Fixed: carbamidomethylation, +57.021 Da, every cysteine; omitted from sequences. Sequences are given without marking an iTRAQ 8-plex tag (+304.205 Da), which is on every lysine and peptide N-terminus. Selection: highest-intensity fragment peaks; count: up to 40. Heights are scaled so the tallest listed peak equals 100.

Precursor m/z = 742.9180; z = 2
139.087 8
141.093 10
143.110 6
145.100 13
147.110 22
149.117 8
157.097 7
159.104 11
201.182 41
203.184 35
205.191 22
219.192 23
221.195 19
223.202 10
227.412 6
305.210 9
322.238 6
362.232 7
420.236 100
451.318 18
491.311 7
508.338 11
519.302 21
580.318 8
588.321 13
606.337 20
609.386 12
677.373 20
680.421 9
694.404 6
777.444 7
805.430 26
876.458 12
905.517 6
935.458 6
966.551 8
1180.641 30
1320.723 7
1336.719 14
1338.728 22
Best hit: DVSAQATGK
P(correct): 90%
Chemical formula: C49[13C]14H109N17[15N]2O21 | Monoisotopic mass: 1483.8456 Da | Precursor error: -16.2 ppm | Explained intensity: 44% | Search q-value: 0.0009 | Order taken from the database: none
Fragment ions:
y_1	451.318
y_2	508.338
y_3	609.386
y_4	680.421
y_7	966.551
b_1	420.236
b_2	519.302
b_3	606.337
b_4	677.373
b_5	805.430
b_6	876.458
b_3-18	588.321
a_2	491.311
whole tag	305.210

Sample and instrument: Organism(s): Capra hircus. Protease for the digest: trypsin. Acquired on Q Exactive HF.